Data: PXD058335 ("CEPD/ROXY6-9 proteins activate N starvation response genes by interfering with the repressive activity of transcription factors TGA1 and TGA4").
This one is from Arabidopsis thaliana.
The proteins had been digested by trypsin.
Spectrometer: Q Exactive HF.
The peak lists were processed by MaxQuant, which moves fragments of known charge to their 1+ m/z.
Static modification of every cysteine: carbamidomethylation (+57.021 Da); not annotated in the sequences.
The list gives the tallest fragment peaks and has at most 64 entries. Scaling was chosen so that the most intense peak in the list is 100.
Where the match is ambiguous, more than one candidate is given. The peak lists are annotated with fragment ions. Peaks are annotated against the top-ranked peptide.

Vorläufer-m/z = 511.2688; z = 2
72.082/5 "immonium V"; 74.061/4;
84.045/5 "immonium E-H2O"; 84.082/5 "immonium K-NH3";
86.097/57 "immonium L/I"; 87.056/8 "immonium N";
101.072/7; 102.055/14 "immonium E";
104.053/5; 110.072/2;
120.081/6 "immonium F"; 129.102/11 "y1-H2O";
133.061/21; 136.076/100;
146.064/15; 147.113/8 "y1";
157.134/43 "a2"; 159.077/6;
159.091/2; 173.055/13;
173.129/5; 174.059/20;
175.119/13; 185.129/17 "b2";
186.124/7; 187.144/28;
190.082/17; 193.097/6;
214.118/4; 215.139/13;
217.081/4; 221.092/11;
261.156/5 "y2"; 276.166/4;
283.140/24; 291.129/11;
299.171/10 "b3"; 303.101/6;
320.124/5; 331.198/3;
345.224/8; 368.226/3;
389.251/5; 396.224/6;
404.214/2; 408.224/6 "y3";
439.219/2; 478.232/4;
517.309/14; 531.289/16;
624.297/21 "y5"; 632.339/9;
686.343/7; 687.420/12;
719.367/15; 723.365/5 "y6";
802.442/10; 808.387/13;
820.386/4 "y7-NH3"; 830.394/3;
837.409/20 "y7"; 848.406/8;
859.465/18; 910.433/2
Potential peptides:
1. ALNVSEFNK, probability 99%
Elemental formula: C45H72N12O15 | Intensity explained: 33% | Backbone bonds with an ion: 6 of 8